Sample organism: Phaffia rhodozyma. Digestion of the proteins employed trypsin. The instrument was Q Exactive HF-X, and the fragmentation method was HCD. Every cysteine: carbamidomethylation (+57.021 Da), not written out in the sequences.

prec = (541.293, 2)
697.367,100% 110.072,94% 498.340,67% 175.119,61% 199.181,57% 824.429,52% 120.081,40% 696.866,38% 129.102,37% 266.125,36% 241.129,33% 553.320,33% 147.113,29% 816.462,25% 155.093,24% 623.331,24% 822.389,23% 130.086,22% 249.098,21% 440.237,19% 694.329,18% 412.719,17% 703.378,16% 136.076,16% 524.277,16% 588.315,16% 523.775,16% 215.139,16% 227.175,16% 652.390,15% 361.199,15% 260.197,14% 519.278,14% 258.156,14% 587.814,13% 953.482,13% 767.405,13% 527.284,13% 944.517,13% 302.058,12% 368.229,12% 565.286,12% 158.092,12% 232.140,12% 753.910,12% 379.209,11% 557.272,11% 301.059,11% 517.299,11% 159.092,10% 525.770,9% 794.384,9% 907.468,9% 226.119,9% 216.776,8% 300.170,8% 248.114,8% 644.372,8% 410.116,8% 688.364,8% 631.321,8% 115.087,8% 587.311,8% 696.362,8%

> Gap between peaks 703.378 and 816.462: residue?
The gap equals 113.084 and corresponds to leucine or isoleucine (L/I), which has a residue mass of 113.084.

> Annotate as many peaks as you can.
y(1) at 147.113; y(2) at 260.197; y(4) at 517.299; y(5) at 703.378; y(6) at 816.462; y(7) at 944.517; b(2) at 266.125; b(3) at 379.209; b(4) at 565.286; b(5) at 694.329; b(6) at 822.389; y(1)-H2O at 129.102; y(1)-NH3 at 130.086; b(2)-H2O at 248.114; b(2)-NH3 at 249.098; b(3)-H2O at 361.199; internal QLWE at 557.272; immonium H at 110.072; immonium W at 159.092

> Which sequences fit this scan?
HQLWEQIK (secure, 99%)

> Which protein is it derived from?
Small ribosomal subunit protein mS33 (A0A0F7SVM5), residues 75 to 82.

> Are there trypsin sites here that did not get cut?
Missed sites: 0.

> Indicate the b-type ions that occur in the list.
b2, b3, b4, b5 and b6.

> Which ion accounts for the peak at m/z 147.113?
Ion: y(1). m/z: 147.113. Corresponds to the last residue (K), charge 1+.